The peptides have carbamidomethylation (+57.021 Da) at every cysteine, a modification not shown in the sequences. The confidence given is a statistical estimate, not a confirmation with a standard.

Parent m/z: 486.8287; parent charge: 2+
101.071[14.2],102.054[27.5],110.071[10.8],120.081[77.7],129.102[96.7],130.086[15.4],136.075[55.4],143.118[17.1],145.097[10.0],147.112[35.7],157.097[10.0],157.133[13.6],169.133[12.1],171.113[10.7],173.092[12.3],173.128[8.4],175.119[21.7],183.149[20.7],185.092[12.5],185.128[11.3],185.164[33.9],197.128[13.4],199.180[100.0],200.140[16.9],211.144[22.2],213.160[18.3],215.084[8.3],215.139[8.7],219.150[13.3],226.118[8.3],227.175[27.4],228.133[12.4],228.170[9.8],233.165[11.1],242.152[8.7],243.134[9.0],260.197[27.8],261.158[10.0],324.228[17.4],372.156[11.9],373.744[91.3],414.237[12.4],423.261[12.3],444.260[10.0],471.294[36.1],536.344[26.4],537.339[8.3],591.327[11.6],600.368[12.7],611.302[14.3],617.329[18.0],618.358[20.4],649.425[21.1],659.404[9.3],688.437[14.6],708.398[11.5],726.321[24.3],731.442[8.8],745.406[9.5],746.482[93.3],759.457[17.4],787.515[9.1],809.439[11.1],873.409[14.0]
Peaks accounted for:
ion	m/z
y1-H2O+	129.102
y1-NH3+	130.086
imm Y	136.075
y1+	147.112
a2+	199.180
b2+	227.175
y2+	260.197
b3+	324.228
y6++	373.744
y3+	423.261
y4+	536.344
y5+	649.425
y6+	746.482
Rank 1: ILPLLYLK, 95%
Calculated mass: 971.6419 Da; Precursor error: +0.9 ppm; Intensity explained: 44%; Measured neutral mass: 971.643 Da; Residues whose order the peaks leave open: none

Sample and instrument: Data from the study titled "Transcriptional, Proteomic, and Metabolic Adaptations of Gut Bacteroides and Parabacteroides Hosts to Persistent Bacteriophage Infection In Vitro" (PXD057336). The proteins had been digested by trypsin. Acquired on Orbitrap Exploris 480 with HCD.